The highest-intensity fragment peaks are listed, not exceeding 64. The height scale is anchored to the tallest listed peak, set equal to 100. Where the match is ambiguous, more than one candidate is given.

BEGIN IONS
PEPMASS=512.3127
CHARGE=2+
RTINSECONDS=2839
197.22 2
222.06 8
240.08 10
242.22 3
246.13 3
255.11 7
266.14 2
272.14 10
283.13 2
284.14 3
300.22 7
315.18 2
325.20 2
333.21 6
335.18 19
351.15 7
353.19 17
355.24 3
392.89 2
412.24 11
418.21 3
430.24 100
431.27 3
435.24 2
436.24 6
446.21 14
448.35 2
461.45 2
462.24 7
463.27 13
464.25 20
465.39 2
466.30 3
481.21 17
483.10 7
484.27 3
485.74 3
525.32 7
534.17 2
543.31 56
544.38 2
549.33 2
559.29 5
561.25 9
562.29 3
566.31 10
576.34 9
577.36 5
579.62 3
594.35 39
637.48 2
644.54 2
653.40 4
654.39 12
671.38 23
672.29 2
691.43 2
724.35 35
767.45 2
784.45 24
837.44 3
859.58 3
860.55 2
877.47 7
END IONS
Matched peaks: 246.13 = y2 +VK | 333.21 = y3 +S | 430.24 = y4 +P | 543.31 = y5 +I | 272.14 = y5²⁺ | 671.38 = y6 +Q | 784.45 = y7 +L | 240.08 = b2 +[-17.0265]-QK | 353.19 = b3 +L | 481.21 = b4 +Q | 594.35 = b5 +I | 691.43 = b6 +P | 877.47 = b8 +SV | 315.18 = y3-H2O | 412.24 = y4-H2O | 525.32 = y5-H2O | 653.40 = y6-H2O | 654.39 = y6-NH3 | 767.45 = y7-NH3 | 222.06 = b2-H2O | 335.18 = b3-H2O | 463.27 = b4-H2O | 464.25 = b4-NH3 | 576.34 = b5-H2O | 325.20 = a3 | 566.31 = a5 | 431.27 = y4 13C | 465.39 = b4-NH3 13C | 544.38 = y5 13C | 672.29 = y6 13C
Interpretation: [-17.0265]-QKLQIPSVK (very strong, 99%)
Elemental formula: C47H82N12O13
Calculated monoisotopic mass: 1022.6124 Da
Explained intensity: 72%
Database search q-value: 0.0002
Measured neutral mass: 1022.611 Da

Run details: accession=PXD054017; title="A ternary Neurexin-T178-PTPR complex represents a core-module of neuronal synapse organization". Species in the dataset: Mus musculus and Rattus norvegicus. Sample details: material: brain membrane fraction; treatment: affinity purification with anti-NRX1A; method: Orbitrap Elite, CID top10. The peptides result from digestion with trypsin. MS2 fragmentation method: CID. Fragment tolerance: 0.5 m/z.